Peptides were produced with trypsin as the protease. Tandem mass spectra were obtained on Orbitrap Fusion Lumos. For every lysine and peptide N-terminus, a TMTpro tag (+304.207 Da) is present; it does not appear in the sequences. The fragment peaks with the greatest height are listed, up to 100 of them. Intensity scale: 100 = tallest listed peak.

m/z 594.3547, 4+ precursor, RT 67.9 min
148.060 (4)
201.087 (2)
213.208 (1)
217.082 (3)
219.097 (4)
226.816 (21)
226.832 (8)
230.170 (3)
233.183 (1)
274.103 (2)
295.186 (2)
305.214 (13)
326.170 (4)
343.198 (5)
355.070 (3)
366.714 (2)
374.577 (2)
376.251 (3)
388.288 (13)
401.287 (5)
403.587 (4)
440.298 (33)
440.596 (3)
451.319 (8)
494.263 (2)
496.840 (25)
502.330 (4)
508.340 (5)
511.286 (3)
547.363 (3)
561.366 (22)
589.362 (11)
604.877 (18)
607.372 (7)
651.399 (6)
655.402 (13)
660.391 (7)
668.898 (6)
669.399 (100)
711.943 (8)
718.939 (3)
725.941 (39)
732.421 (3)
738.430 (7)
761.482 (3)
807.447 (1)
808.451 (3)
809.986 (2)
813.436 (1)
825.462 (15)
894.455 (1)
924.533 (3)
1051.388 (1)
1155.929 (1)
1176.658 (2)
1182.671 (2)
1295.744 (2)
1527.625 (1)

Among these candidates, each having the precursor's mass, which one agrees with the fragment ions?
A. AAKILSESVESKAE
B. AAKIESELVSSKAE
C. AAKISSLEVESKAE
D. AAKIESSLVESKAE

The answer is B. Looking at matched b and y ions, we get 7 for A, 13 for B, 7 for C and 9 for D.

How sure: very strong
Marked peaks:
148.060: y1
219.097: y2
651.399: y3
738.430: y4
825.462: y5
924.533: y6
376.251: b1
440.298: b3²⁺
496.840: b4²⁺
561.366: b5²⁺
604.877: b6²⁺
669.399: b7²⁺
725.941: b8²⁺
201.087: y2-H2O
807.447: y5-H2O
660.391: b7-H2O²⁺
809.986: b10-H2O²⁺
217.082: int ES
589.362: int SSK-H2O
607.372: int SSK
305.214: cleaved tag